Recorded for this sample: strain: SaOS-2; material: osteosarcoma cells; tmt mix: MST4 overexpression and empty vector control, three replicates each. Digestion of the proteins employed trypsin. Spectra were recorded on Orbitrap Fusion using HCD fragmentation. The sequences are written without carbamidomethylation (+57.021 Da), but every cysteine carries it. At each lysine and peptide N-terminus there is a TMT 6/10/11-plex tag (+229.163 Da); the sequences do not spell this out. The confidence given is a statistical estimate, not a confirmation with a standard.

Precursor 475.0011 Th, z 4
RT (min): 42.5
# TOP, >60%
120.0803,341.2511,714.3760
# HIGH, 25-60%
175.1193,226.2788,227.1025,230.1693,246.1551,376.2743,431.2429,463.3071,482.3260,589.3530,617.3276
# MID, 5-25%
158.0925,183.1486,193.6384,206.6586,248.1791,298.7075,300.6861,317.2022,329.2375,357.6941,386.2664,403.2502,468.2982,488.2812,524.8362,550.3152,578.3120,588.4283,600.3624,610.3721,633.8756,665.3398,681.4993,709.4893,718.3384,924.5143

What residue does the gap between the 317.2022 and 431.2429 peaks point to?
The peaks are 114.0407 apart, matching asparagine (N) with residue mass 114.0429.

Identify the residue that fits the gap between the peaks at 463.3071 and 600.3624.
The match is histidine (H): gap 137.0553, residue mass 137.0589.

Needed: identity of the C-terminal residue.
Lysine, symbol K.

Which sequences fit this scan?
SNFSLEDFQHSK
Conf.: 0.99
Not ruled out: none

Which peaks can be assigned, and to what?
120.0803 (immonium F), 230.1693 (tag ion), 300.6861 (y3^2+), 317.2022 (b1), 376.2743 (y1), 403.2502 (a2), 431.2429 (b2), 463.3071 (y2), 550.3152 (a3), 578.3120 (b3), 600.3624 (y3), 665.3398 (b4)

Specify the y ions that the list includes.
y1, y2 and y3.

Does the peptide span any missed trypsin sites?
No site was missed.

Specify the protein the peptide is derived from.
3-keto-steroid reductase/17-beta-hydroxysteroid dehydrogenase 7 (HSD17B7, P56937), residues 177 to 188.

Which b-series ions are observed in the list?
b1, b2, b3 and b4.